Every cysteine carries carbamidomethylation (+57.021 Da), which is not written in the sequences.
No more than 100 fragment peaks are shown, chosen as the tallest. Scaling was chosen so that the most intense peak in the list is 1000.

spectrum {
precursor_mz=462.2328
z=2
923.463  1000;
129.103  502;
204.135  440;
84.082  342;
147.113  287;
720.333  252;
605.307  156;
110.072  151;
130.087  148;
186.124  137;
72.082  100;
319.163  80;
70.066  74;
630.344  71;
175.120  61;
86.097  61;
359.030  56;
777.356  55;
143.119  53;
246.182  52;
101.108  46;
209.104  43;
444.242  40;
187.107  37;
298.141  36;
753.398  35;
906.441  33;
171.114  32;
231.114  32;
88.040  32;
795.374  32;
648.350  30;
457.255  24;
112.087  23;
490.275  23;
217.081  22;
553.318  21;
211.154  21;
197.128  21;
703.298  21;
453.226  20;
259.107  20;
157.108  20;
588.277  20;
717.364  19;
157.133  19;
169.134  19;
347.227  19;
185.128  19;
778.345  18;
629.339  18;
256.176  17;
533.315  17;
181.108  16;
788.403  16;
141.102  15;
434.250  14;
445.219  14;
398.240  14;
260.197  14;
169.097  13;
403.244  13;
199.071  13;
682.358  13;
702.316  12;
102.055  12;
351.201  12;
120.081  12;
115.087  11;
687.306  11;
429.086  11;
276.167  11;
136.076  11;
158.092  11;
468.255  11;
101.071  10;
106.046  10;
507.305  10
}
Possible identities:
  RVFSDDGK	99%
PTMs: none
Formula: C39H62N12O14
Monoisotopic mass: 922.4508 Da
Share of listed intensity explained: 72%
Cleavages seen: 6 of 7
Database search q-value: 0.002
Source protein: Dihydroorotase (pyrC, A0ABY3ZA97)
Protein positions: 146-153
Organism: Streptomyces rimosus
Neutral mass: 922.451 Da
Specificity: one end was not made by the enzyme
Order not fixed by the main ion series: R1-V2
Annotation: 72.082 immonium V, 84.082 immonium K-NH3, 88.040 immonium D, 101.108 immonium K, 112.087 immonium R-NH3, 120.081 immonium F, 129.103 y1-H2O, 130.087 y1-NH3, 147.113 y1, 186.124 y2-H2O, 187.107 y2-NH3, 204.135 y2, 256.176 b2, 319.163 y3, 403.244 b3, 453.226 p-H2O(2+), 490.275 b4, 588.277 b5-NH3, 605.307 b5, 702.316 b6-H2O, 720.333 b6, 777.356 b7, 923.463 p

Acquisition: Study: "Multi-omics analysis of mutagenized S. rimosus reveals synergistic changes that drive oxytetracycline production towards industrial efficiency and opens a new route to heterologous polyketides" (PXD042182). Taxonomy: Streptomyces rimosus subsp. rimosus. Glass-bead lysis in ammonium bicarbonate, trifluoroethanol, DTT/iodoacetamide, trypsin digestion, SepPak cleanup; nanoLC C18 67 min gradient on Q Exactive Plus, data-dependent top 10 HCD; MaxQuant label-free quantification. Recorded for this sample: material: cells. Proteolysis was carried out with trypsin. Fragment m/z values are singly charged equivalents where a charge could be assigned, and as recorded otherwise.